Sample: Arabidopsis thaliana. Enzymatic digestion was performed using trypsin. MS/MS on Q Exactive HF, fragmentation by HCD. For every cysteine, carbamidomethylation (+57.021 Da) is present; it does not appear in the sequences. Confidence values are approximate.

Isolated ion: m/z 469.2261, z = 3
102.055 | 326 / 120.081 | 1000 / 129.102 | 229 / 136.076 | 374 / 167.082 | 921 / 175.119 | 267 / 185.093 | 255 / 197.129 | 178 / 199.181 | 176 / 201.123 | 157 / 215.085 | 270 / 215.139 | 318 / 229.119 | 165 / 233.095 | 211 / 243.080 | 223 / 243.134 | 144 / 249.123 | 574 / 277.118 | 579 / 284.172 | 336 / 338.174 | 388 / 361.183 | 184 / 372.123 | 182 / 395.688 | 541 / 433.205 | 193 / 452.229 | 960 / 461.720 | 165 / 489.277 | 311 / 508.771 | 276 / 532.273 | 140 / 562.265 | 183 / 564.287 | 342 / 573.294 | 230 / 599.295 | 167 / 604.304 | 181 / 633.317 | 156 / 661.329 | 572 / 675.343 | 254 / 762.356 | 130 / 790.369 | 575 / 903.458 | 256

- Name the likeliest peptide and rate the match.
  {"EMEILDADKGER": "secure, 99%"}

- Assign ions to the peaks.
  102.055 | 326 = a1 / 120.081 | 1000 = ? / 129.102 | 229 = ? / 136.076 | 374 = ? / 167.082 | 921 = ? / 175.119 | 267 = y1 / 185.093 | 255 = ? / 197.129 | 178 = ? / 199.181 | 176 = ? / 201.123 | 157 = internal LD-CO / 215.085 | 270 = ? / 215.139 | 318 = internal EI-CO / 229.119 | 165 = internal LD / 233.095 | 211 = a2 / 243.080 | 223 = b2-H2O / 243.134 | 144 = internal EI / 249.123 | 574 = ? / 277.118 | 579 = ? / 284.172 | 336 = ? / 338.174 | 388 = y6^2+ / 361.183 | 184 = y3 / 372.123 | 182 = b3-H2O / 395.688 | 541 = y7^2+ / 433.205 | 193 = ? / 452.229 | 960 = y8^2+ / 461.720 | 165 = ? / 489.277 | 311 = y4 / 508.771 | 276 = y9^2+ / 532.273 | 140 = ? / 562.265 | 183 = ? / 564.287 | 342 = y10-H2O^2+ / 573.294 | 230 = y10^2+ / 599.295 | 167 = ? / 604.304 | 181 = y5 / 633.317 | 156 = ? / 661.329 | 572 = ? / 675.343 | 254 = y6 / 762.356 | 130 = ? / 790.369 | 575 = y7 / 903.458 | 256 = y8